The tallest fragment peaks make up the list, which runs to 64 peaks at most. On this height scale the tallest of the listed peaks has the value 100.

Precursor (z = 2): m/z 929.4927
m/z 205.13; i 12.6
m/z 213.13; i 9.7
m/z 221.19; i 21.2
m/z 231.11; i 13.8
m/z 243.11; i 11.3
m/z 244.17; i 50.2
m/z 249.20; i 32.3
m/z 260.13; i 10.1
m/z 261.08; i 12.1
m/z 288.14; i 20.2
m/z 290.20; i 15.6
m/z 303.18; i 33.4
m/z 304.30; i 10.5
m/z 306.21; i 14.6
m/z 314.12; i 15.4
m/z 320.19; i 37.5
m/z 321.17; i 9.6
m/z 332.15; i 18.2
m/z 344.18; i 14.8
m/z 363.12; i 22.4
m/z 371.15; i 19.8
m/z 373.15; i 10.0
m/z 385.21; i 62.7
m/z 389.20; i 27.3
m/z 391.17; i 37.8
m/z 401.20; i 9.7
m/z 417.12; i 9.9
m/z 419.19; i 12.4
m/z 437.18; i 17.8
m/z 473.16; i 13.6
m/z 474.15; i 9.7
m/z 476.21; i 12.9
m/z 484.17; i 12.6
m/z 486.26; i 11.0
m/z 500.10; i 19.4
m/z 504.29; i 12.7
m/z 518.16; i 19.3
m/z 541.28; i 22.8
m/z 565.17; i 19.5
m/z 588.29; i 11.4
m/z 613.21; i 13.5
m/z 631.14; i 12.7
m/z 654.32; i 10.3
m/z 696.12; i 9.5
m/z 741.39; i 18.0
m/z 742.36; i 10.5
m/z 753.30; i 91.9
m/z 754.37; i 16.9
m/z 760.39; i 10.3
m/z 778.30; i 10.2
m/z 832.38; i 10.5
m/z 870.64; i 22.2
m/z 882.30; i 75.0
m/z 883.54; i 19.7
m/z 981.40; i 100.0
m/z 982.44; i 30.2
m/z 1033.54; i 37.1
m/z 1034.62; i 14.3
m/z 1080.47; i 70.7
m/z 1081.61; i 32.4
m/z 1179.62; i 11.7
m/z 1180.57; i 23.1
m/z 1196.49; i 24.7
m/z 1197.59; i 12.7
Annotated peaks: 288.14: y2 +IR, 385.21: y3 +P, 484.17: y4 +V, 541.28: y5 +G, 654.32: y6 +L, 741.39: y7 +S, 1033.54: y9 +YE, 1196.49: y10 +Y, 244.17: b3 +TAA, 391.17: b4 +F, 504.29: b5 +I, 1179.62: y10-NH3, 373.15: b4-H2O, 486.26: b5-H2O, 363.12: a4, 476.21: a5, 742.36: y7 13C, 1034.62: y9 13C, 1197.59: y10 13C
Top hit: TAAFIASYYESLGVPIR, 99%
PTMs: none
Formula: C87H132N20O25
Mass error: +1.9 ppm
Bond coverage: 11 of 16
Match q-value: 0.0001
Protein: Putative amidohydrolase YhaA (yhaA, O07598)
Protein positions: 41-57
Taxon: Bacillus subtilis
Measured neutral mass: 1856.971 Da
Order not fixed by the main ion series: T1-A3, A6-S7, Y9-E10, I16-R17

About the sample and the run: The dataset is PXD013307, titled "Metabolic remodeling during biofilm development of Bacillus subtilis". This sample is of Bacillus subtilis subsp. subtilis NCIB 3610 = ATCC 6051 = DSM 10 origin. The protein sample was treated with trypsin for digestion. Fragmentation mode: HCD. MS2 resolution: low (0.5 m/z tolerance).